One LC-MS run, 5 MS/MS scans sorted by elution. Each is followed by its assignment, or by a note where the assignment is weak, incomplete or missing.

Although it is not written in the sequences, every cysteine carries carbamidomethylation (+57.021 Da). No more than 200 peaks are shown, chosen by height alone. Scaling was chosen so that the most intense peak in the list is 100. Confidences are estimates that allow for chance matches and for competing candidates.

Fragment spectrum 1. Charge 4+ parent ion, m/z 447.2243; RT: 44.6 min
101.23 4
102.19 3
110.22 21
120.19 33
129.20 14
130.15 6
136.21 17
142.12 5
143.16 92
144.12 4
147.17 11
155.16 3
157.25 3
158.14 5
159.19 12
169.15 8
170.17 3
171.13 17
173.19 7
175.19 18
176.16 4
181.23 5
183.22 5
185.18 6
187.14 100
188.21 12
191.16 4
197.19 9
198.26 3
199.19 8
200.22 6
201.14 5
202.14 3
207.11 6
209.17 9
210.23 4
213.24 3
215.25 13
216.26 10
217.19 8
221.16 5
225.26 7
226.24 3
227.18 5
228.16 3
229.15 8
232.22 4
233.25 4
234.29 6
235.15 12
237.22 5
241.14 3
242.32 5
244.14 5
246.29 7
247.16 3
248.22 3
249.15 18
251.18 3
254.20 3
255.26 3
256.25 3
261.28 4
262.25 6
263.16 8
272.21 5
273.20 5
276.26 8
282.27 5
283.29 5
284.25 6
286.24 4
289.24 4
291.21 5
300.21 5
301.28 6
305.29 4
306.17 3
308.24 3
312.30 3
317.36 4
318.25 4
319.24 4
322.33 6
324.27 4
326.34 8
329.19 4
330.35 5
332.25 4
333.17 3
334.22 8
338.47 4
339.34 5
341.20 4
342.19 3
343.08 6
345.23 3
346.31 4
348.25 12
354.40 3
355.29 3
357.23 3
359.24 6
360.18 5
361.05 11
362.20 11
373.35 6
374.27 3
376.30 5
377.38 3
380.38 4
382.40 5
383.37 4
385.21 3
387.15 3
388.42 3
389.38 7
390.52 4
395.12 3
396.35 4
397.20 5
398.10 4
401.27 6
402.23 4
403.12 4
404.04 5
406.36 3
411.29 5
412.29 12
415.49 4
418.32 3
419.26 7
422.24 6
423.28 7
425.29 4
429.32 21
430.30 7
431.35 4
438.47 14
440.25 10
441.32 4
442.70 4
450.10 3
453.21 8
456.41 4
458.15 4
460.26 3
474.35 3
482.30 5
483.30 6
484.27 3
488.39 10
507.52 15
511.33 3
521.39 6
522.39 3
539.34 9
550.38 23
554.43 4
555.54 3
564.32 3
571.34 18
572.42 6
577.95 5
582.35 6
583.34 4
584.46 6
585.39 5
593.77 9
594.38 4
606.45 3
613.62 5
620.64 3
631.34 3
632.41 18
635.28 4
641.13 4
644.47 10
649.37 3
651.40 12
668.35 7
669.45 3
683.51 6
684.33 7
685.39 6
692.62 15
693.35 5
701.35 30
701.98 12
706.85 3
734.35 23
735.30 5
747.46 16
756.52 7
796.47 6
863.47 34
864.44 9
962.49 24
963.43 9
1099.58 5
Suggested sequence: GITINTSHVEYD(-18.01)TPTR, probability 50%; or GITINTSHVEYDT(-18.01)PTR, probability 40%; or another sequence or form, probability 10%
Observed mass: 1784.868 Da
Interpreted peaks (best match): imm H = 110.22, imm Y = 136.21, a2 = 143.16, b2 = 171.13, y1 = 175.19, y3^2 = 187.14, b3 = 272.21, y2 = 276.26, y3 = 373.35, y4 = 474.35, y14^3 = 539.34, y9^2 = 550.38, y5 = 571.34, y10^2 = 593.77, y11^2 = 644.47, y12^2 = 701.35, y6 = 734.35, y6 isotope = 735.30, y7 = 863.47, y7 isotope = 864.44, y8 = 962.49, y8 isotope = 963.43, y9 = 1099.58

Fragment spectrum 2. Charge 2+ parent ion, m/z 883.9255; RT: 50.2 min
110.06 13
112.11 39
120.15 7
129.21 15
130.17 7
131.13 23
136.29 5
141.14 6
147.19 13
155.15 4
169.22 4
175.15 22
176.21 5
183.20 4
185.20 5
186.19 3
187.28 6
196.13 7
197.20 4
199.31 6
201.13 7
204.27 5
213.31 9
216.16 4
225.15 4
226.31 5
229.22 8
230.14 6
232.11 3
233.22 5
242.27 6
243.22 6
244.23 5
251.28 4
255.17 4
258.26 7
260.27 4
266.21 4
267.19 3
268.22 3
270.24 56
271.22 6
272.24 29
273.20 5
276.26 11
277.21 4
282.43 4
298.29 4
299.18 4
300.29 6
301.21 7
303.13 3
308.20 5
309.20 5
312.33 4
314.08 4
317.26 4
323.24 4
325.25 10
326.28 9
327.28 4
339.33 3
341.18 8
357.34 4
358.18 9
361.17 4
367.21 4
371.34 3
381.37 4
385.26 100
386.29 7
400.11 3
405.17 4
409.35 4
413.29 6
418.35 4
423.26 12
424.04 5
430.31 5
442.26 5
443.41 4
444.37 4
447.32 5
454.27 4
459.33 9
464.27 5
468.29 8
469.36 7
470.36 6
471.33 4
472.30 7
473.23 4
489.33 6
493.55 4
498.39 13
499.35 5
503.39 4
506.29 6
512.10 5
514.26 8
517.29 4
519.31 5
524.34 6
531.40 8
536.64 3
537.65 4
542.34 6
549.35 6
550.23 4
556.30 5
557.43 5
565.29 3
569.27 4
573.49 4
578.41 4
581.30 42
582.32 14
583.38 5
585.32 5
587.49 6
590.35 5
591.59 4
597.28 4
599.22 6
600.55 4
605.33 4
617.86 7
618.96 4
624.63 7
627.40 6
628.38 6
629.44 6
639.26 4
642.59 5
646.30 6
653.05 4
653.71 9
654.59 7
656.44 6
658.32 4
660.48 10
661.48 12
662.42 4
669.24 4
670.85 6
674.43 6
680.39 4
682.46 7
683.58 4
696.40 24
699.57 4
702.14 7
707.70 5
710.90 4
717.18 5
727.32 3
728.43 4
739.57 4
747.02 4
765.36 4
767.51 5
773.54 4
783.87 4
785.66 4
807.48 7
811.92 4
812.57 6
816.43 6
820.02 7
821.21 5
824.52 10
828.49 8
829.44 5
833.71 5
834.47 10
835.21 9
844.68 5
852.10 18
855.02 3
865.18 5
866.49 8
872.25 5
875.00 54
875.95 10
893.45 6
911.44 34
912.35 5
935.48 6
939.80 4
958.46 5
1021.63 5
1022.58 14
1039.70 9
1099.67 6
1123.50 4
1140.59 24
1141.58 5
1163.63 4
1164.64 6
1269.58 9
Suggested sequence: LK(+27.99)DLETQSQDGTFEK, probability 75%; or (+27.99)-LKDLETQSQDGTFEK, probability 15%
Observed mass: 1765.836 Da
Interpreted peaks (best match): imm F = 120.15, y1-18 = 129.21, y1 = 147.19, a2 = 242.27, b2 = 270.24, y2 = 276.26, b3 = 385.26, b3 isotope = 386.29, y3 = 423.26, b4 = 498.39, b4 isotope = 499.35, y4 = 524.34, y5 = 581.30, y5 isotope = 582.32, b5 = 627.40, y6 = 696.40, b6 = 728.43, y7 = 824.52, a7 = 828.49, precursor-18^2 = 875.00, y8-18 = 893.45, y8 = 911.44, y8 isotope = 912.35, y9-17 = 1022.58, y9 = 1039.70, y10 = 1140.59, y10 isotope = 1141.58, y11 = 1269.58

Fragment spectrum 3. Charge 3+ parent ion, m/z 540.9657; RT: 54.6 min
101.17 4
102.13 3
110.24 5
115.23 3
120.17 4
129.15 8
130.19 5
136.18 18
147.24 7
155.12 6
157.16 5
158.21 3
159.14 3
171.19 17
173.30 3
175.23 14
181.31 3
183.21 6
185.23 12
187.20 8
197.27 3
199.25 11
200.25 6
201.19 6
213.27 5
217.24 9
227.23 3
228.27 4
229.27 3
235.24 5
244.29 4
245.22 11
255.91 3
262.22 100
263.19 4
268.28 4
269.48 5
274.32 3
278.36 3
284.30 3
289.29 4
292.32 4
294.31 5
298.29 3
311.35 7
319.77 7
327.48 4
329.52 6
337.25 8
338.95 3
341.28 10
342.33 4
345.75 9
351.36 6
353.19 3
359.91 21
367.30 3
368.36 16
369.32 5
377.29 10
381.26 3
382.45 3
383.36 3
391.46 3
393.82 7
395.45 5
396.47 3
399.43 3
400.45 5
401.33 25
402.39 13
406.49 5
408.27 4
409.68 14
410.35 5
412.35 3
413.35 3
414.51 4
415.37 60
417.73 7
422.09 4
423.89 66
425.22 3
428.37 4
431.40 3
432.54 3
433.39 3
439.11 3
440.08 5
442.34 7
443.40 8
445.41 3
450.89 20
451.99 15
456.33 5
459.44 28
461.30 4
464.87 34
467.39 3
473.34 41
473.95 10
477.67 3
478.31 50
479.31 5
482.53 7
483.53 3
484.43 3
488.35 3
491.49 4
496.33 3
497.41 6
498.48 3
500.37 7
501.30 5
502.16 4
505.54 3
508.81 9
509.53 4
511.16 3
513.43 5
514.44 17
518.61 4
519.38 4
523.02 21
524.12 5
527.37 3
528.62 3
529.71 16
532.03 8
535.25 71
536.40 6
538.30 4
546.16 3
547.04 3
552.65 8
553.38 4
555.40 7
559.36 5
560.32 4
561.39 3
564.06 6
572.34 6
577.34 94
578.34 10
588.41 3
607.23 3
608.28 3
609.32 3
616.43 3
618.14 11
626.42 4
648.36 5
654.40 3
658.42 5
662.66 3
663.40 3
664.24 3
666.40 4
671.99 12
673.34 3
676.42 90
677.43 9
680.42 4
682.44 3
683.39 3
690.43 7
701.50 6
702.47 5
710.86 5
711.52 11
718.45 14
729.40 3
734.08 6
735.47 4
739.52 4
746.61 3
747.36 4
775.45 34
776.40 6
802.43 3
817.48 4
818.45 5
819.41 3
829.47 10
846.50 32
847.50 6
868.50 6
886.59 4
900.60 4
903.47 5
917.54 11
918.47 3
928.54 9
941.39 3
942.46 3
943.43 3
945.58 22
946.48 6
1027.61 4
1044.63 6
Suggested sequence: (+26.02)-KRPFYQVVVTDSR, probability 85%; or another sequence or form, probability 15%
Monoisotopic mass: 1619.8784 Da
Matched intensity: 45%
Observed mass: 1619.875 Da
Interpreted peaks: imm F = 120.17, imm Y = 136.18, b1 = 155.12, y1 = 175.23, y2-17 = 245.22, y2 = 262.22, b2 = 311.35, b5^2 = 359.91, y3 = 377.29, b3 = 408.27, b6^2 = 423.89, b7^2 = 473.34, y4 = 478.31, y4 isotope = 479.31, b8^2 = 523.02, precursor-18^3 = 535.25, b4 = 555.40, y5 = 577.34, y5 isotope = 578.34, y6 = 676.42, y6 isotope = 677.43, b5 = 718.45, y7 = 775.45, y7 isotope = 776.40, b6-17 = 829.47, b6 = 846.50, b6 isotope = 847.50, b7-17 = 928.54, b7 = 945.58, b7 isotope = 946.48, b8 = 1044.63

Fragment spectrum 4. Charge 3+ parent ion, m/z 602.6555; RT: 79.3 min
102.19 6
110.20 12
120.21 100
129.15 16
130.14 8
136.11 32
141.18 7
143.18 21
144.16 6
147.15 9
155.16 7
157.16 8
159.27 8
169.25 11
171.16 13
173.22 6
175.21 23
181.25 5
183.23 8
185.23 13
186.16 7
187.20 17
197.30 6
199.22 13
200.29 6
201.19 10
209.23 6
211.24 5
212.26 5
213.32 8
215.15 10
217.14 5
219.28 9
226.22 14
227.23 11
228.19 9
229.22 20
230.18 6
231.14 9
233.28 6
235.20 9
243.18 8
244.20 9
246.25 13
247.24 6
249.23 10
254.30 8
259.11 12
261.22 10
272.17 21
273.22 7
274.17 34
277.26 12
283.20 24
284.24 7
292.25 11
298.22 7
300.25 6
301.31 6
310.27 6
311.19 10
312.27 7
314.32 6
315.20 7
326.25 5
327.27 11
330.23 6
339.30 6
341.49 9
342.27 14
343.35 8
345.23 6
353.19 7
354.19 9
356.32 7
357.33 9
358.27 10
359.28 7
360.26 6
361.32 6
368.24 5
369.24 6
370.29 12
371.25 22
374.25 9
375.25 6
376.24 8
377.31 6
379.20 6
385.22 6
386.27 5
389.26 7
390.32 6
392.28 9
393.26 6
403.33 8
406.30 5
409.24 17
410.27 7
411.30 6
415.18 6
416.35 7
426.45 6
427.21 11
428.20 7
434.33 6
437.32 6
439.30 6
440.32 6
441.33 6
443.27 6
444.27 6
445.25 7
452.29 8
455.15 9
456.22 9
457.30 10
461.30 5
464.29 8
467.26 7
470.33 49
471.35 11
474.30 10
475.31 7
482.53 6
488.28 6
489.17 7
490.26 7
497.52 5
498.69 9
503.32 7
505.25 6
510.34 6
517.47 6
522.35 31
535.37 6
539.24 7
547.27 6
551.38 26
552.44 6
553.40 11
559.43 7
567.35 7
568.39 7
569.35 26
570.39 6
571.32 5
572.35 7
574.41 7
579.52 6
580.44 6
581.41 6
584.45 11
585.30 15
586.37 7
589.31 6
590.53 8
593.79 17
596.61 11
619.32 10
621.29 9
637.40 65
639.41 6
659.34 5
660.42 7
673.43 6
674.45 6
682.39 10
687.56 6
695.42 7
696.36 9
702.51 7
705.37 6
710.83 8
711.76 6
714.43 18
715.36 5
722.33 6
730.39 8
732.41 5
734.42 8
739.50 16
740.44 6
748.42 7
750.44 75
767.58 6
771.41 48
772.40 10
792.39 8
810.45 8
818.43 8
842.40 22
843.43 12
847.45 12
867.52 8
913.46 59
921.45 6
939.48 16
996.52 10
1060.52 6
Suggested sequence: (+42.01)-TQVVVLGAGPAGYSAAFR, probability 80%; or another sequence or form, probability 20%
Observed mass: 1804.945 Da
Interpreted peaks: imm F = 120.21, imm Y = 136.11, y1 = 175.21, a2 = 244.20, b2 = 272.17, b3-17 = 354.19, b3 = 371.25, b4-18 = 452.29, y4 = 464.29, b4 or y9^2 = 470.33, y5 = 551.38, b5 = 569.35, b5 isotope = 570.39, y13^2 or b13-18^2 = 619.32, b6 = 682.39, y6-18 = 696.36, y6 = 714.43, y6 isotope = 715.36, b7 = 739.50, b7 isotope = 740.44, y7 = 771.41, y7 isotope = 772.40, b8 = 810.45, y8 = 842.40, y8 isotope = 843.43, b9 = 867.52, y9 = 939.48, y10 = 996.52

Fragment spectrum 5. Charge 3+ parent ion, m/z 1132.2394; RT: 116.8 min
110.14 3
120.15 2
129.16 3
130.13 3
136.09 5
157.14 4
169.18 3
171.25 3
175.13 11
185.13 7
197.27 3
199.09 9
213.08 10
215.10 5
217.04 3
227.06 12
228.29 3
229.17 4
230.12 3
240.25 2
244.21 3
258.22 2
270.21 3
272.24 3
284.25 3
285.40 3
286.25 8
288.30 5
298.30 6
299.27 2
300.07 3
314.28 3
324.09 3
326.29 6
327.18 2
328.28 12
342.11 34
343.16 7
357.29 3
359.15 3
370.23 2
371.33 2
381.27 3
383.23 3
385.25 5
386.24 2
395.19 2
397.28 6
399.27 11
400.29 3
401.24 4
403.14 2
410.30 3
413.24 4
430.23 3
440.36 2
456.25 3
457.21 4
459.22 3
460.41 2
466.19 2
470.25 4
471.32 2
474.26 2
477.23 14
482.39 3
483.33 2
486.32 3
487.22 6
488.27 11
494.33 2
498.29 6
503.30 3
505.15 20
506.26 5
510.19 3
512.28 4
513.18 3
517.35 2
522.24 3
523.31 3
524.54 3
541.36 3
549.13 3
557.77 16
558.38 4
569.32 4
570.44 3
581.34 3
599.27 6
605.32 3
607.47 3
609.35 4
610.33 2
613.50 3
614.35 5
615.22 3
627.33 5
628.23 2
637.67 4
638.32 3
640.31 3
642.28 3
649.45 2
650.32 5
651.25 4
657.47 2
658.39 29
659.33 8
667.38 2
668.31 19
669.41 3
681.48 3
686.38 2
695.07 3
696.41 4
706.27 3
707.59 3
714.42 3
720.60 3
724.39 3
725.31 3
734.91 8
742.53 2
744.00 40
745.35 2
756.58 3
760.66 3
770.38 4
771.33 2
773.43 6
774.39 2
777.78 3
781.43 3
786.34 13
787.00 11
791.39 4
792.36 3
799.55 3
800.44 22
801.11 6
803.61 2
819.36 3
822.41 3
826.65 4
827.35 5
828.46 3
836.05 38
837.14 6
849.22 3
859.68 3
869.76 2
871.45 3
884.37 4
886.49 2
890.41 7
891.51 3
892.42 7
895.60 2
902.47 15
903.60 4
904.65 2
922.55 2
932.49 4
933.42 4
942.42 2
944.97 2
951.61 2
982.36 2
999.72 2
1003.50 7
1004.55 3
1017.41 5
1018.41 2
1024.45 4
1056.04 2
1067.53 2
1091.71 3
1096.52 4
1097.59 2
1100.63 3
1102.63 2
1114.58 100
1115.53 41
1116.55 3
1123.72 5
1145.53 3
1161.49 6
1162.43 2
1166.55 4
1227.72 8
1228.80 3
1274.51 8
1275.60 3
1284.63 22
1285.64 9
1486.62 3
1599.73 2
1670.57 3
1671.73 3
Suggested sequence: (+26.02)-EADYYLNEHLPDIAIVDLGLPDEDGLSLIR, probability 60%; or (+26.02)-EADYYLNEHIPDIAIVDLGLPDEDGLSLIR, probability 30%
Observed mass: 3393.696 Da
Interpreted peaks (best match): imm Y = 136.09, y1 = 175.13, a2 = 199.09, b2 = 227.06, b3 = 342.11, y3 = 401.24, a4 = 477.23, y4 = 488.27, b4 = 505.15, b4 isotope = 506.26, y10^2 = 557.77, y6 = 658.39, y6 isotope = 659.33, b5 = 668.31, b5 isotope = 669.41, b12^2 = 744.00, y7 = 773.43, y7 isotope = 774.39, b13^2 = 800.44, b14^2 = 836.05, y8 = 902.47, y8 isotope = 903.60, y9 = 1017.41, y9 isotope = 1018.41, b8 = 1024.45, y10 = 1114.58, y10 isotope = 1115.53, b9 = 1161.49, b9 isotope = 1162.43, y11 = 1227.72, y11 isotope = 1228.80, b10 = 1274.51, b10 isotope = 1275.60, y12 = 1284.63, y12 isotope = 1285.64, b12 = 1486.62, b13 = 1599.73

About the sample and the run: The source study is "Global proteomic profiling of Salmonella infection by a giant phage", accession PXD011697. Recorded for this sample: organism: Salmonella enterica serovar Typhimurium; material: cells; medium: M9CA medium with glucose. Digest: trypsin. Acquisition was done on Orbitrap Fusion Lumos. Expect fragment mass errors of up to 0.5 m/z.